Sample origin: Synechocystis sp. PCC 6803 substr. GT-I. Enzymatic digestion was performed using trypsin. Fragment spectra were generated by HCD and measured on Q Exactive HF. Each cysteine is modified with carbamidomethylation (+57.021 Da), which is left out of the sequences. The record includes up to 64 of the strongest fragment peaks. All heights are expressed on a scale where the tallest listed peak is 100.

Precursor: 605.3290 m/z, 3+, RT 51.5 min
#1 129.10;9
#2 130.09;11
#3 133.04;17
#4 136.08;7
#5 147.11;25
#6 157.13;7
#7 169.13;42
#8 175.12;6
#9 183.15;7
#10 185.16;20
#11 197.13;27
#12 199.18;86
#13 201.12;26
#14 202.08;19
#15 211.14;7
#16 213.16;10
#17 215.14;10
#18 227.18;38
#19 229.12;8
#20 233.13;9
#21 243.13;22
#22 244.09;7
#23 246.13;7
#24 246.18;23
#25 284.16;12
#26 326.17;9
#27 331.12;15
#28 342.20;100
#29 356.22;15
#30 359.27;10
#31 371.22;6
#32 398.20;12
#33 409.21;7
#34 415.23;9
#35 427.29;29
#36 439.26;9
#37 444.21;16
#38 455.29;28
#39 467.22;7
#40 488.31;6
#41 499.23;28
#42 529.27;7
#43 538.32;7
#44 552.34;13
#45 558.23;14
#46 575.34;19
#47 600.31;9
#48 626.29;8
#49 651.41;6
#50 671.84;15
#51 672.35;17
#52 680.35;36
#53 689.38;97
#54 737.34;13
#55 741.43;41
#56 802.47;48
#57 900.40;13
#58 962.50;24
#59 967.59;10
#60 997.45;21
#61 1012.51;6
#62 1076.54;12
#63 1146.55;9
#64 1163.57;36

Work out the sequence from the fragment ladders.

The precursor's neutral mass is 1812.965 Da, given m/z 605.3290 and charge 3+.

y series from the C-terminal end, starting value H2O + H+ (19.018):
y1 147.11: +128.09 = K
y2 246.18: +99.07 = V
y3 359.27: +113.09 = L/I
y4 488.31: +129.04 = E
y5 575.34: +87.03 = S
y6 689.38: +114.04 = N
y7 802.47: +113.09 = L/I
y8 962.50: +160.03 = C(+57.02)
y9 1076.54: +114.04 = N
y10 1163.57: +87.03 = S
Difference between MH+ and the last y ion: 650.40 = a stretch that the mass alone does not identify

b ions: N-terminus first, starting mass one proton (1.007):
b2 227.18: +226.17 = possibly L/I + L/I
b3 342.20: +115.02 = D
b4 455.29: +113.09 = L/I
b5 552.34: +97.05 = P
b6 651.41: +99.07 = V
b? 1012.51: +361.10 = a stretch that the mass alone does not identify

These singly charged ions give only part of the sequence: [gap 226.17]DLPVSNCLNSELVK. L is written for L/I.

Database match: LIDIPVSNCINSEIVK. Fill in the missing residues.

226.17 Da is LI, whose residues add up to 226.168.
Peptide mass: 1812.966 Da (calculated).

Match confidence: secure, 99%
Interpreted peaks:
129.10: y1-H2O
130.09: y1-NH3
133.04: imm C(cam)
147.11: y1
169.13: internal PV-CO
183.15: internal IP-CO
185.16: internal IV-CO
197.13: internal PV
199.18: a2
201.12: internal ID-CO
202.08: internal SN
211.14: internal IP
213.16: internal IV
215.14: internal EI-CO
227.18: b2
229.12: internal ID
243.13: internal EI
246.18: y2
284.16: internal PVS
326.17: internal DIP
331.12: internal NSE
342.20: b3
359.27: y3
398.20: internal PVSN
427.29: a4
439.26: internal IDIP
444.21: internal INSE
455.29: b4
488.31: y4
552.34: b5
558.23: internal PVSNC
575.34: y5
651.41: b6
671.84: y12-NH3²⁺
680.35: y12²⁺
689.38: y6
802.47: y7
962.50: y8
1012.51: b9
1076.54: y9
1146.55: y10-NH3
1163.57: y10